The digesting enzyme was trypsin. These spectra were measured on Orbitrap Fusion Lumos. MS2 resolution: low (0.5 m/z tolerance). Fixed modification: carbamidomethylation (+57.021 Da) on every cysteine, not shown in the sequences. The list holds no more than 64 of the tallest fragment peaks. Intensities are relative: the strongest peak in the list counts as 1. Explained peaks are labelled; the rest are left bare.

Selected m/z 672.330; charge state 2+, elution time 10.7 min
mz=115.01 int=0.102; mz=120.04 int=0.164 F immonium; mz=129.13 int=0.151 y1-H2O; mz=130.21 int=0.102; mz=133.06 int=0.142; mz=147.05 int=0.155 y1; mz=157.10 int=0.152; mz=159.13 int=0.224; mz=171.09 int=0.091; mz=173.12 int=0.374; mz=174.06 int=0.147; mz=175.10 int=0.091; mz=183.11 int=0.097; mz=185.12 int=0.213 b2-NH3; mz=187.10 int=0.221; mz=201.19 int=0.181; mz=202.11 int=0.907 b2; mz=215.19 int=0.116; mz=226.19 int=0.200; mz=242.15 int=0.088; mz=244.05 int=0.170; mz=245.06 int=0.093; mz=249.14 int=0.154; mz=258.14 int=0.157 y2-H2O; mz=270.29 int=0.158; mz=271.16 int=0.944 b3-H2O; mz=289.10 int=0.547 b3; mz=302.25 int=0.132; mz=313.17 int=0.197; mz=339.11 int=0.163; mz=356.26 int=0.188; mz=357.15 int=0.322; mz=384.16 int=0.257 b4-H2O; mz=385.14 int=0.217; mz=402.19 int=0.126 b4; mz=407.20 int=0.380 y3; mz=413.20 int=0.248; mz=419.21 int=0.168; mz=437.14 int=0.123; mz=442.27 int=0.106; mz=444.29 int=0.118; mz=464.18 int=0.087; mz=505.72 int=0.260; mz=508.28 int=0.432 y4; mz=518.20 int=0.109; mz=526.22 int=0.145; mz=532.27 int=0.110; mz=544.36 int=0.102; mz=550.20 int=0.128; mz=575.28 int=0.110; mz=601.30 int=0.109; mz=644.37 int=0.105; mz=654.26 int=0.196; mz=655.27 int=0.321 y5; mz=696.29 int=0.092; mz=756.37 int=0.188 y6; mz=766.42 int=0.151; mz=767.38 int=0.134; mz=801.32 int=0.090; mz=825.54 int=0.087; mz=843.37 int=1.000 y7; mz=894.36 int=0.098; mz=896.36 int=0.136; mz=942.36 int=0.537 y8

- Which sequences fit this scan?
  1. SNSLVSTFTMEK - very strong

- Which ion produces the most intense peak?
  The annotation at m/z 843.37 is y7, which stands for the last 7 residues (STFTMEK), charge 1+.